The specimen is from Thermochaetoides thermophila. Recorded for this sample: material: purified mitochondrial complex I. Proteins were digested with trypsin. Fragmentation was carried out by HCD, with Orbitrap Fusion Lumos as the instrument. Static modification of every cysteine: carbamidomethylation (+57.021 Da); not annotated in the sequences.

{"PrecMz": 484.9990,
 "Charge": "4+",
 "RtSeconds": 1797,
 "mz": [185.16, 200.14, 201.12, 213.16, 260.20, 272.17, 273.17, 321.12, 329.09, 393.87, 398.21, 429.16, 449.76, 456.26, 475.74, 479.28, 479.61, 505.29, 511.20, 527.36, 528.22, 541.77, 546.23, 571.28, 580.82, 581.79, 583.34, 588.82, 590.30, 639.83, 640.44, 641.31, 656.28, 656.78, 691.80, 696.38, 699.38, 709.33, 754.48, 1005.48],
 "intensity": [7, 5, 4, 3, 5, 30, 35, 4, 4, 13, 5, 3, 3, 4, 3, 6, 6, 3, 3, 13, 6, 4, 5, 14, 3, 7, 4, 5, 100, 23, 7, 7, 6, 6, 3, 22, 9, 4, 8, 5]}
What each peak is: 505.29 (y4), 541.77 (y8^2), 590.30 (y9^2 +P), 393.87 (y9^3), 639.83 (y10^2 +V), 696.38 (y11^2 +I), 546.23 (b5), 581.79 (y9-NH3^2), 329.09 (b3-NH3), 429.16 (b4-H2O), 528.22 (b5-H2O), 641.31 (b6-H2O), 185.16 (int. VI-CO), 200.14 (int. AK), 201.12 (int. TV), 213.16 (int. VI)
Top hit: QGCTVIVPYREEMAKR (high, 90%)
PTMs: only the fixed ones
Formula: C82H137N25O25S2
Precursor error: +0.5 ppm
Intensity explained: 53%
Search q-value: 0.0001
Protein's organism: Chaetomium thermophilum
Residues the ladder does not order: Q1-V5, Y9-E12, M13-R16
Probably mixed in: RAVEDKNIGPLIK [z=3] - 260.20 (y2), 456.26 (b4), 527.36 (y5), 571.28 (b5), 640.44 (y6), 699.38 (b6), 754.48 (y7)